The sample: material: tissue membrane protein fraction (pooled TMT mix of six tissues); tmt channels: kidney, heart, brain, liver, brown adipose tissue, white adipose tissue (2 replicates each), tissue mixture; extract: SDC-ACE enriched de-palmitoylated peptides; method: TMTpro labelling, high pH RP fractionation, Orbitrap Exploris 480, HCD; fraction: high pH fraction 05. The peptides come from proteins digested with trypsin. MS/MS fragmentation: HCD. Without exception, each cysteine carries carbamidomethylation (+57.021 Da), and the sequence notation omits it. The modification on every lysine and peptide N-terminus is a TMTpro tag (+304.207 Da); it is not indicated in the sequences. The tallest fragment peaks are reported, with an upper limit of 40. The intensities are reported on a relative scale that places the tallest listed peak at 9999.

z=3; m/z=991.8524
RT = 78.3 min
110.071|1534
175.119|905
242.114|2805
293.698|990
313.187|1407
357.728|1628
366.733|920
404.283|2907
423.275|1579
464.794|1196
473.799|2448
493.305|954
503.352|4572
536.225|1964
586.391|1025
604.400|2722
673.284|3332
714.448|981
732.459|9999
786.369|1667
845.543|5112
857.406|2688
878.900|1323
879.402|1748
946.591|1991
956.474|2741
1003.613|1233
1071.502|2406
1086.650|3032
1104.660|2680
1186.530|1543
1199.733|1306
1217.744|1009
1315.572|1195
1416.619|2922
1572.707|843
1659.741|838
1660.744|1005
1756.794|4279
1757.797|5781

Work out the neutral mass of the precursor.
The m/z less the proton mass (1.00728), all multiplied by 3, is 2972.535 Da.

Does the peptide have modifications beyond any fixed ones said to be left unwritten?
Nope.

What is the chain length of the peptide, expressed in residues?
Residues: 25.

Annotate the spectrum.
y1 at 175.119, y4 at 536.225, y5 at 673.284, y6 at 786.369, y7 at 857.406, y8 at 956.474, y9 at 1071.502, y10 at 1186.530, y11 at 1315.572, y12 at 1416.619, y14 at 1572.707, y15 at 1659.741, y16 at 1756.794, y16^2+ at 878.900, b1 at 404.283, b2 at 503.352, b3 at 604.400, b4 at 732.459, b5 at 845.543, b6 at 946.591, b7 at 1003.613, b8 at 1104.660, b9 at 1217.744, b3-H2O at 586.391, b4-H2O at 714.448, b8-H2O at 1086.650, b9-H2O at 1199.733, int(PSG) at 242.114, immonium H at 110.071, y16^2+ isotope at 879.402, y15 isotope at 1660.744, y16 isotope at 1757.797

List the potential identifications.
VVTQLTGTLPSGVTEDDVALHCNSR
Probability correct: 0.99

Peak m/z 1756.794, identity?
m/z 1756.794 is y16: the last 16 residues (PSGVTEDDVALHCNSR), charge 1+.

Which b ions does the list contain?
b1, b2, b3, b4, b5, b6, b7, b8 and b9.

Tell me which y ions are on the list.
y1, y4, y5, y6, y7, y8, y9, y10, y11, y12, y14, y15 and y16.

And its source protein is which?
BCAS3 microtubule associated cell migration factor (Bcas3, Q8CCN5, Mus musculus), residues 286 to 310.